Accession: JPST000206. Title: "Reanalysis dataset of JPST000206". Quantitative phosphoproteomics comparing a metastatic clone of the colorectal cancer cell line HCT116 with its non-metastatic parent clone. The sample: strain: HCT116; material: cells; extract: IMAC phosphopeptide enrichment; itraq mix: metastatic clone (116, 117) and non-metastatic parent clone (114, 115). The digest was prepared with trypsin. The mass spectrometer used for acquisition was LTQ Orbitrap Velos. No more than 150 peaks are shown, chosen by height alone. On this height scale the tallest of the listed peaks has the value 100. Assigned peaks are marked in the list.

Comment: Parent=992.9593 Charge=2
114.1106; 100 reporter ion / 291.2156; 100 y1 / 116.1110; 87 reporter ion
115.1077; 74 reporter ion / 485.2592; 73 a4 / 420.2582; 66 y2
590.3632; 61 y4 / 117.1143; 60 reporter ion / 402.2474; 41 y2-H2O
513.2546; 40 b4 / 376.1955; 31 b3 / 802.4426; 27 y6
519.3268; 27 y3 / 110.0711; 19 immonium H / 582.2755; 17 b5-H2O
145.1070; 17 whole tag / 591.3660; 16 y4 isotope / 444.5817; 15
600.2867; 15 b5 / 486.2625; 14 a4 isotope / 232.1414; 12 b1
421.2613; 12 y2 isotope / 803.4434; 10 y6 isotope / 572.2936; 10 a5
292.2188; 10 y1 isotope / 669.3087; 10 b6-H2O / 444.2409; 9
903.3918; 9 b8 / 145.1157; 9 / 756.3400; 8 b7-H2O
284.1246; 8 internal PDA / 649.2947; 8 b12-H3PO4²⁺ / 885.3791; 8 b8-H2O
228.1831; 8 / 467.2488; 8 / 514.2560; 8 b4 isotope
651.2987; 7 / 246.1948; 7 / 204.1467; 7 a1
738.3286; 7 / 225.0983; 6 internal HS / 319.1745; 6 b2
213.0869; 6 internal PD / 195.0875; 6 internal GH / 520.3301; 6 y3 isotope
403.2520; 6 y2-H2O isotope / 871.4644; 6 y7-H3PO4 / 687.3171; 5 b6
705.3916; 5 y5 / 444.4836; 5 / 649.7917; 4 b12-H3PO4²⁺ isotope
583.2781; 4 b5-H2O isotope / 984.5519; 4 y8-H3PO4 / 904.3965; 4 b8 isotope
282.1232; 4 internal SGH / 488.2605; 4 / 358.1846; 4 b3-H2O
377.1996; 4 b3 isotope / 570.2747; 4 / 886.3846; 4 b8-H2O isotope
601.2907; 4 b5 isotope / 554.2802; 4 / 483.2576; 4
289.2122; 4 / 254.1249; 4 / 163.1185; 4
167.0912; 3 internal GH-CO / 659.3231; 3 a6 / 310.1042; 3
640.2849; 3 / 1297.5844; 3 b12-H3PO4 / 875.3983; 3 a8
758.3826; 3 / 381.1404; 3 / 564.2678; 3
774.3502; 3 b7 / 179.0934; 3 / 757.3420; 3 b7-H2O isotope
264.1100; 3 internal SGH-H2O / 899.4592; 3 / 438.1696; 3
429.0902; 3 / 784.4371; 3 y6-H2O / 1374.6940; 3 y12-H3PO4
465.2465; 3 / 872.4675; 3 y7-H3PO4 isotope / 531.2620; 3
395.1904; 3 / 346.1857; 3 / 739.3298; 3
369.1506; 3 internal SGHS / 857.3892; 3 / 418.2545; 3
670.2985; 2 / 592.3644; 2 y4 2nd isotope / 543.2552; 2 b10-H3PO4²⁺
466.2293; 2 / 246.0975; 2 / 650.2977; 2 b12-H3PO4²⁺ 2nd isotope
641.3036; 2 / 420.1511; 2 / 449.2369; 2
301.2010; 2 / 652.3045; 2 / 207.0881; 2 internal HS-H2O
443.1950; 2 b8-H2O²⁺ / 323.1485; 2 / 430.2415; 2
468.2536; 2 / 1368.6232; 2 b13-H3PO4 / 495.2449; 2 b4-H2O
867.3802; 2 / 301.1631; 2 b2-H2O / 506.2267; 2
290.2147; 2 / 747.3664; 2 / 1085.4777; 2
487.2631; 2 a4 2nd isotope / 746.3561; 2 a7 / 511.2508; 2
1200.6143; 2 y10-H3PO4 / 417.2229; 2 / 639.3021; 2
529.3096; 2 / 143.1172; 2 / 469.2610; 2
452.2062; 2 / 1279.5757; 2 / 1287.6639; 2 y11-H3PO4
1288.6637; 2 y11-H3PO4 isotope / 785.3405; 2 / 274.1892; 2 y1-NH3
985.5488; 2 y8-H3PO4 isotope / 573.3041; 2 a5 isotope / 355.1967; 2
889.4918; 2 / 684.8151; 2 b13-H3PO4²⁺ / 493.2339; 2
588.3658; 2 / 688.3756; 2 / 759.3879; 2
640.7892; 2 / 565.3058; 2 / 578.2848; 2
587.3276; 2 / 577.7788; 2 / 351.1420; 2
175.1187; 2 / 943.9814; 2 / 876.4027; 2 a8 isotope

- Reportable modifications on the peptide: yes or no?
  Yes, as follows: an iTRAQ 4-plex tag on the N-terminus, phosphorylation on S10 and an iTRAQ 4-plex tag on K16.

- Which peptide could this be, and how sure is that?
  [iTRAQ4plex]-SSGHSSSELS[Phospho]PDAVEK[iTRAQ4plex]
Est. probability: 99%
Competing matches: nothing close

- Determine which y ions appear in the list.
  y1, y2, y3, y4, y5 and y6.

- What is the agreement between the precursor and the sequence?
  We calculate m/z 992.9588, so the error is +0.5 ppm.